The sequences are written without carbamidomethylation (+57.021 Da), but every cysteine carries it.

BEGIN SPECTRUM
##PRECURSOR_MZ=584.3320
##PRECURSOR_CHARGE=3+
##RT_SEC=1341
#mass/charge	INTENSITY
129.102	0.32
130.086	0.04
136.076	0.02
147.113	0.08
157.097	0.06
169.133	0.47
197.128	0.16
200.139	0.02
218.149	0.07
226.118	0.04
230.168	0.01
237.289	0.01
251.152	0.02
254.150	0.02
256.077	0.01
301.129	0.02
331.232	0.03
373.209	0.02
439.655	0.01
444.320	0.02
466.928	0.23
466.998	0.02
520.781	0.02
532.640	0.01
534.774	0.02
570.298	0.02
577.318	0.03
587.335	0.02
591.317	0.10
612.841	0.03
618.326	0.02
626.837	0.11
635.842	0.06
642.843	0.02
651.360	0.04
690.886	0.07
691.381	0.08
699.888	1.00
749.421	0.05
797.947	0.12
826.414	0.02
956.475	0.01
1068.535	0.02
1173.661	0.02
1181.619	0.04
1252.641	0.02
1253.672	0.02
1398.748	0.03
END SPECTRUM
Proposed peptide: GVPVPQSNKRDELLAK
Certainty: very high
Calculated mass: 1749.9737 Da
Taxon: Aspergillus brasiliensis
Measured neutral mass: 1749.974 Da
Peak identities: 699.888 (y12(2+)), 169.133 (int. VP-28), 129.102 (a2), 197.128 (int. VP), 797.947 (y14(2+)), 691.381 (y12-17(2+)), 147.113 (y1), 690.886 (y12-18(2+)), 218.149 (y2), 157.097 (b2), 749.421 (y13(2+)), 651.360 (y11(2+)), 130.086 (y1-17), 226.118 (int. PQ), 331.232 (y3), 200.139 (y2-18), 1173.661 (y10), 254.150 (b3), 642.843 (y11-17(2+)), 587.335 (y10(2+)), 444.320 (y4)

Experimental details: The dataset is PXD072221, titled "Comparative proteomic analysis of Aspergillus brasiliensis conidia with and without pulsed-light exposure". Biological source: Aspergillus brasiliensis CBS 101740. Recorded for this sample: strain: CBS 101740; material: conidia; treatment: untreated control; dose: 0 J/cm2. The proteins underwent trypsin digestion. Instrument for these spectra: Q Exactive HF.